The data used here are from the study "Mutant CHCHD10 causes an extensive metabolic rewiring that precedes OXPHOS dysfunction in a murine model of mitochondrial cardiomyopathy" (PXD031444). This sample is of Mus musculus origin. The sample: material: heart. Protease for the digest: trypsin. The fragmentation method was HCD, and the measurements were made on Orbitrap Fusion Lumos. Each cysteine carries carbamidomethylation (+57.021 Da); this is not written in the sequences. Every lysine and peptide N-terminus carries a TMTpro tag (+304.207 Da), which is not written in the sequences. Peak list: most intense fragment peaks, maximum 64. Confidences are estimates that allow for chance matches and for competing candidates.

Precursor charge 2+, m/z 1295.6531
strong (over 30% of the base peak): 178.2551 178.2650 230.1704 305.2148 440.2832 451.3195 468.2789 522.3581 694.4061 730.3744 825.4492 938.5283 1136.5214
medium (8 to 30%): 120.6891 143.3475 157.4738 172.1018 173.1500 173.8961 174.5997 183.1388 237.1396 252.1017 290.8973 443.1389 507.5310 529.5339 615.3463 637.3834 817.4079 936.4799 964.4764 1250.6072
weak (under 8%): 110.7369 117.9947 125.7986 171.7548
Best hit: YFDSFGDLSSASAIMGN(+0.98)AK
Chance of being right: 99%
Formula: C103[13C]14H178N22[15N]4O37S
Bond coverage: 12 of 18
Precursor neutral mass: 2589.292 Da
Identified fragments: intact tag (305.21), a1 (440.28), y1 (451.32), b1 (468.28), y2 (522.36), b2 (615.35), y3 (637.38), y4 (694.41), b3 (730.37), b4 (817.41), y5 (825.45), a5 (936.48), y6 (938.53), b5 (964.48), b7 (1136.52)